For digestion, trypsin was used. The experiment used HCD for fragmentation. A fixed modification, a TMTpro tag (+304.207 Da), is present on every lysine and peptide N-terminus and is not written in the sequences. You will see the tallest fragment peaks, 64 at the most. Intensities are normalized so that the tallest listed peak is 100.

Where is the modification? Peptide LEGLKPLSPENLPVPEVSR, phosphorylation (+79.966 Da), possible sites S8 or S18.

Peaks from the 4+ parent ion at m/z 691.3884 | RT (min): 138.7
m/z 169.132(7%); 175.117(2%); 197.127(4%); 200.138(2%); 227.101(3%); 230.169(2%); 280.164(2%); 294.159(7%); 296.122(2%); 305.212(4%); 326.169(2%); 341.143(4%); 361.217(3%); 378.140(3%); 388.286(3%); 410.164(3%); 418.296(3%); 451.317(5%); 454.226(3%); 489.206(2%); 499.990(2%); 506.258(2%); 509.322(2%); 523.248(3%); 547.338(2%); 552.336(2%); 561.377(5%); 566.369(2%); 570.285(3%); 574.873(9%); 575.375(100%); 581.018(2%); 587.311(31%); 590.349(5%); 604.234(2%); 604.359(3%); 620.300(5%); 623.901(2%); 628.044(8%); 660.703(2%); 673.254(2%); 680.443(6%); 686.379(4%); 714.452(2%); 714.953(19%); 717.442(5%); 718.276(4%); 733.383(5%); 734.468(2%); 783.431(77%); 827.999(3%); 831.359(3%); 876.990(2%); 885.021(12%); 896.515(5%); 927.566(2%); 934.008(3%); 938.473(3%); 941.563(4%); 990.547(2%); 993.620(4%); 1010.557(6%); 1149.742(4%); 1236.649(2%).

y(5)++ at 294.159, y(5) at 587.311 and y(7) at 783.431: consistent with S8, not with S18. The modification is located at S8, i.e. LEGLKPLS(+79.97)PENLPVPEVSR.

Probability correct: 99%
Matched peaks: PV-CO internal at 169.13, y(1) at 175.12, PV internal at 197.13, PE internal at 227.10, y(5)++ at 294.16, whole tag at 305.21, VPE internal at 326.17, PEN internal at 341.14, y(3) at 361.22, PLS(+79.97) internal at 378.14, b(1) at 418.30, PENL internal at 454.23, b(2) at 547.34, b(5)-H2O++ at 566.37, y(5)-NH3 at 570.29, b(5)++ at 575.38, y(5) at 587.31, PLS(+79.97)PE internal at 604.23, b(3) at 604.36, b(6)++ at 623.90, b(7)++ at 680.44, y(6) at 686.38, b(8)-H3PO4++ at 714.95, b(4) at 717.44, PLS(+79.97)PEN internal at 718.28, y(7) at 783.43, b(10)-H3PO4++ at 828.00, b(10)++ at 876.99, b(11)-H3PO4++ at 885.02, y(8) at 896.52, b(11)++ at 934.01, b(12)-H3PO4++ at 941.56, b(12)++ at 990.55, y(9) at 1010.56, b(5) at 1149.74, y(11) at 1236.65